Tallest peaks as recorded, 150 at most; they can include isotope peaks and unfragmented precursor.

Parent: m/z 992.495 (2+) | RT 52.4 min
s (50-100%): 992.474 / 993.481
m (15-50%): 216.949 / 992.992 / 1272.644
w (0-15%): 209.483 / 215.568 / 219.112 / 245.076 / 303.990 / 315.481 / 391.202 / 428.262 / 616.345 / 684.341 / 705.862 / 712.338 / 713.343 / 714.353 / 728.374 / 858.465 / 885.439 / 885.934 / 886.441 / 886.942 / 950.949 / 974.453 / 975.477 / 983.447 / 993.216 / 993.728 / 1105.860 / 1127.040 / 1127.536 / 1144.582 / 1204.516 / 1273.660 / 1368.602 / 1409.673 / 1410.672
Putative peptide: AFVEQHPTTDLESTPGRV (confidence 90%)
Formula: C86H134N24O30 | Calculated mass: 1982.9698 Da | Bonds covered: 5 of 17 | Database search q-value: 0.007 | Observed mass: 1982.975 Da | Order taken from the database: A1-F2, V3-H6, P7-D10, L11-E12, S13-T14, P15-V18
Annotated peaks: 1272.644 = y(12), 712.338 = b(6), 713.343 = b(6) 13C, 684.341 = a(6), 616.345 = y(6), 858.465 = y(8), 219.112 = b(2), 428.262 = y(4)

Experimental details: Organism of origin: Bos taurus. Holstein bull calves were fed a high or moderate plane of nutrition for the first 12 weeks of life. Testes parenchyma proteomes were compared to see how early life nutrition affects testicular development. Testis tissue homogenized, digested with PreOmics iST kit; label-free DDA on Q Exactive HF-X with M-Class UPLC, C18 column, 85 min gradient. Sample details: material: testes parenchyma. For digestion, trypsin was used. Which fragmentation method? HCD.